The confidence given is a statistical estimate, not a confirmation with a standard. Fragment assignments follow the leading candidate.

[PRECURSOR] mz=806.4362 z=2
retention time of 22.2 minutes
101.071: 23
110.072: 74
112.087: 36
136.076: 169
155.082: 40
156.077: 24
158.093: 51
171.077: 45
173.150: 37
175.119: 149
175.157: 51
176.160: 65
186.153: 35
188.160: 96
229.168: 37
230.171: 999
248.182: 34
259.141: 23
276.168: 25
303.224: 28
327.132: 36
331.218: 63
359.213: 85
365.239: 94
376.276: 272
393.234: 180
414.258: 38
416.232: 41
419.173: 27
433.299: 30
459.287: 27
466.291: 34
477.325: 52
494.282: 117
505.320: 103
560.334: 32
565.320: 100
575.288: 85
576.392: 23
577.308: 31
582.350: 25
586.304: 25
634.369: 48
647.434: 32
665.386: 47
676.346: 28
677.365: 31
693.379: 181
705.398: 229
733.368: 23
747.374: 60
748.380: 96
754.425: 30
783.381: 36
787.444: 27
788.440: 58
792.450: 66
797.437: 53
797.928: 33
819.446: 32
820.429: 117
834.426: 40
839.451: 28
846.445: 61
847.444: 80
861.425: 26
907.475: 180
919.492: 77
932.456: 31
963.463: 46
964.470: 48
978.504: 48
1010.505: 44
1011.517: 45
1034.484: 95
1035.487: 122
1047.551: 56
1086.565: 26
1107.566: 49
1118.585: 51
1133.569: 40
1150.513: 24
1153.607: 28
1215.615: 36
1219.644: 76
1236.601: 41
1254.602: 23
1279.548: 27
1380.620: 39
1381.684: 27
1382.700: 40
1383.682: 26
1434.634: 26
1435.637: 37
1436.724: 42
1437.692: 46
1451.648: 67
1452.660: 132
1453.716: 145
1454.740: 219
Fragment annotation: 376.276 (y1), 505.320 (y2), 634.369 (y3), 705.398 (y4), 820.429 (y5), 919.492 (y6), 1047.551 (y7), 1118.585 (y8), 1219.644 (y9), 393.234 (b1), 494.282 (b2), 565.320 (b3), 693.379 (b4), 792.450 (b5), 907.475 (b6), 978.504 (b7), 1107.566 (b8), 1236.601 (b9), 676.346 (b4-NH3), 365.239 (a1), 466.291 (a2), 665.386 (a4), 797.437 (prec-H2O^2+), 797.928 (prec-NH3^2+), 101.071 (Q immonium), 136.076 (Y immonium), 230.171 (intact tag)
Sequence: [+229.1629]-YTAQVDAEEK[+229.1629] (99%)
Error: +1.3 ppm
Intensity explained: 49%
Bonds covered: 9 of 9
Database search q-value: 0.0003
Organism: Homo sapiens
Observed mass: 1610.858 Da

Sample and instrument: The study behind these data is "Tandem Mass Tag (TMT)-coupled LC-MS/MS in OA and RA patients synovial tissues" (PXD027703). The sample derives from Homo sapiens. Sample details: run type: fraction series; material: synovial tissue; mixed groups: rheumatoid arthritis pools and osteoarthritis pools; extract: high pH reversed-phase peptide fraction. Peptides were generated by digestion with trypsin. Instrument and fragmentation method: Q Exactive, HCD.